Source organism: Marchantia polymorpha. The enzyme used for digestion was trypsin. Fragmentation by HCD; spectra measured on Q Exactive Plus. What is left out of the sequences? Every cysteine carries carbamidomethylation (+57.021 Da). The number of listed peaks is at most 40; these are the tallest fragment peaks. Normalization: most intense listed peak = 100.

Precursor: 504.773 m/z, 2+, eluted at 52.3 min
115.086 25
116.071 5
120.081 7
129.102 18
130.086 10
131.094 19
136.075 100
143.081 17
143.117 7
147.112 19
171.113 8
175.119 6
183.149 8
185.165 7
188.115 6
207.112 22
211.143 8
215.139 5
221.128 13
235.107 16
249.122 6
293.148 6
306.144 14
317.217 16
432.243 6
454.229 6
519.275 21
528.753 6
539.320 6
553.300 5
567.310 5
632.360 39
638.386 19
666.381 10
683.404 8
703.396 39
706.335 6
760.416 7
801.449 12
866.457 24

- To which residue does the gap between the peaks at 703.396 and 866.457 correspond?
  It works out to 163.061, which fits tyrosine (Y) (residue mass 163.063).

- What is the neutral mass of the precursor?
  Neutral mass = 2 × (m/z − 1.00728) = 1007.531 Da.

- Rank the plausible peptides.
  - AAYALSN[Deamidated]GLK, 0.99

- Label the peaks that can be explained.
  147.112 (y1 +K) | 317.217 (y3 +GL) | 432.243 (y4 +N[Deamidated]) | 519.275 (y5 +S) | 632.360 (y6 +L) | 703.396 (y7 +A) | 866.457 (y8 +Y) | 143.081 (b2 +AA) | 306.144 (b3 +Y) | 129.102 (y1-H2O) | 130.086 (y1-NH3) | 115.086 (a2) | 143.117 (internal GL-CO) | 171.113 (internal GL) | 207.112 (internal AY-CO) | 235.107 (internal AY) | 136.075 (immonium Y)

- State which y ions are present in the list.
  y1, y3, y4, y5, y6, y7 and y8.